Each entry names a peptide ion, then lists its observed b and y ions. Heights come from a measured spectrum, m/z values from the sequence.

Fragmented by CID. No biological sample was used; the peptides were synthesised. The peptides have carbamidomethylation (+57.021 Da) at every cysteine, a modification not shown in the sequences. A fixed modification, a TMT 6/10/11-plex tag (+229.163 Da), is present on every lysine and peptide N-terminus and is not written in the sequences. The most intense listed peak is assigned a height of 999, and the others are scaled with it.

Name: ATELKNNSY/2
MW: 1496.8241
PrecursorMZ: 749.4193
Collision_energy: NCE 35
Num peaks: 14
301.2073 190 b1
402.2550 120 b2
501.3234 330 b5^2
531.2976 480 b3
558.3448 320 b6^2
615.3663 679 b7^2
644.3817 559 b4
658.8824 999 b8^2
854.4570 310 y5
967.5410 470 y6
1001.6395 80 b5
1096.5836 160 y7
1115.6825 40 b6
1197.6312 360 y8

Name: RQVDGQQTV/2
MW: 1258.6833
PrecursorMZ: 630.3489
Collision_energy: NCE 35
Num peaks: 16
219.1339 30 y2
347.1925 50 y3
364.7163 739 b4^2
386.2713 60 b1
393.2270 10 b5^2
457.2563 170 b6^2
514.3299 140 b2
521.2856 779 b7^2
532.2725 80 y5
571.8094 689 b8^2
613.3983 639 b3
647.2995 10 y6
728.4252 999 b4
785.4467 40 b5
913.5053 160 b6
1041.5638 80 b7

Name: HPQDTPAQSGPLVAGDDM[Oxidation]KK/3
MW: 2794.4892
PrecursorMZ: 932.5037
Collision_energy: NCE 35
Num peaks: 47
367.2291 500 b1
376.2757 89 y1
440.7881 143 y3^2
453.2375 36 b6^2
488.7561 36 b7^2
498.3016 143 y4^2
552.7854 125 b8^2
584.3258 71 y6^2
592.3405 54 b3
596.3014 54 b9^2
619.8444 89 y7^2
624.8121 71 b10^2
669.3786 36 y8^2
673.3386 125 b11^2
707.3674 767 b4
729.8806 250 b12^2
733.5336 54 y2
774.4470 143 y10^2
779.4148 143 b13^2
802.9578 54 y11^2
808.4151 196 b5
814.9333 196 b14^2
843.4441 71 b15^2
846.4738 107 y12^2
880.5690 268 y3
900.9575 571 b16^2
905.4678 392 b6
946.0216 71 y14^2
958.4710 36 b17^2
976.5049 89 b7
994.5480 232 y15^2
995.5959 250 y4
1104.5636 178 b8
1110.6229 18 y5
1166.6146 18 y18^2
1167.6444 161 y6
1191.5956 89 b9
1210.6177 89 b19^2
1215.1410 999 y19^2
1238.6815 196 y7
1248.6171 71 b10
1337.7499 54 y8
1547.8867 18 y10
1604.9082 18 y11
1628.8594 36 b14
1800.9078 36 b16
1915.9347 36 b17

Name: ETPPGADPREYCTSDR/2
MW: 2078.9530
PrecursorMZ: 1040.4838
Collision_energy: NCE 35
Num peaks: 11
359.2128 10 b1
460.2605 50 b2
592.2617 30 y9^2
782.4246 10 b6
801.3196 20 y6
810.8572 20 y14^2
861.3810 50 y15^2
897.4515 999 b7
953.4280 60 b15^2
1183.5160 500 y9
1905.8486 60 b15

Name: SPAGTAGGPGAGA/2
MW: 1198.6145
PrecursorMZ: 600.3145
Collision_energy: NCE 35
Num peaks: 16
317.2022 70 b1
372.1878 372 y5
414.2550 93 b2
429.2092 139 y6
485.2921 441 b3
486.2307 325 y7
542.3136 93 b4
557.2678 999 y8
643.3613 139 b5
714.3984 279 b6
715.3369 186 y10
771.4199 186 b7
786.3741 46 y11
828.4413 488 b8
883.4268 116 y12
982.5155 46 b10